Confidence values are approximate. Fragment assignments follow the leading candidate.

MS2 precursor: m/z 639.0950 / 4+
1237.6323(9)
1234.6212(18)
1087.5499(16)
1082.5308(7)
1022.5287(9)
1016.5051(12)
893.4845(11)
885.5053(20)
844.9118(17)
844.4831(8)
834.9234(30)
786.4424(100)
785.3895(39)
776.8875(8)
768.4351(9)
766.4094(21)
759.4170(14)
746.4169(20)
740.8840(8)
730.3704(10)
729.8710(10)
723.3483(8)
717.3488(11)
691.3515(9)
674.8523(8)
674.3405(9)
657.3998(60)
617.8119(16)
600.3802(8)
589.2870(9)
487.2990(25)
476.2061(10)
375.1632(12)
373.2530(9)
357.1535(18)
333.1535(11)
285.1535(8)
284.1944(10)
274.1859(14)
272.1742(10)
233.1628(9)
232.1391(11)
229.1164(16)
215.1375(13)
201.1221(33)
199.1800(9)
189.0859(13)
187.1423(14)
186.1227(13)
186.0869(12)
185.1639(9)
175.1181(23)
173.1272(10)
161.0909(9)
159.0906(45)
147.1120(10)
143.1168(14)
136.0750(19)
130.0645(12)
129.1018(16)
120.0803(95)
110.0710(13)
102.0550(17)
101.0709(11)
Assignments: 175.1181 is y_1 +R; 274.1859 is y_2 +V; 373.2530 is y_3 +V; 487.2990 is y_4 +N; 600.3802 is y_5 +L; 657.3998 is y_6 +G; 786.4424 is y_7 +E; 885.5053 is y_8 +V; 189.0859 is b_2 +TS; 375.1632 is b_3 +W; 1237.6323 is b_10; 785.3895 is b_13(2+) +FGQ; 834.9234 is b_14(2+) +V; 768.4351 is y_7-H2O; 357.1535 is b_3-H2O; 1082.5308 is b_19-NH3(2+); 161.0909 is a_2; 186.0869 is int. GQ; 201.1221 is int. LD-CO; 229.1164 is int. LD; 285.1535 is int. GQV; 333.1535 is int. FGQ; 101.0709 is imm Q; 102.0550 is imm E; 110.0710 is imm H; 120.0803 is imm F; 159.0906 is imm W
Assignment: TSWLDGK[GG]HVVFGQVVEGLNVVR
Estimated probability: 0.99
Modifications: a diglycine remnant of ubiquitin on K7
Intensity explained: 60%
Bond coverage: 12 of 21
Protein's organism: Arabidopsis thaliana

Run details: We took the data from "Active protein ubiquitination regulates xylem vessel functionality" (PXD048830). The sample was sourced from Arabidopsis thaliana. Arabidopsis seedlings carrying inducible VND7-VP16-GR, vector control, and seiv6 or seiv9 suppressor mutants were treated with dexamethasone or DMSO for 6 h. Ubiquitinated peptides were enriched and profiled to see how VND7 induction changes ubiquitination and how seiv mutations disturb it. Urea lysis, filter-aided trypsin digestion, K-ε-GG immunoaffinity enrichment of ubiquitinated peptides, label-free; EASY-nLC 1200 C18 115 min gradient, Q Exactive Plus, data-dependent TOP15. Sample details: material: seedling; treatment: dexamethasone (DEX); dose: 10 uM; time: 6 h; medium: Murashige and Skoog medium; extract: ubiquitin remnant (K-ε-GG) peptide immunoprecipitation. Peptides were generated by digestion with trypsin. Instrument = Q Exactive Plus; fragmentation = HCD.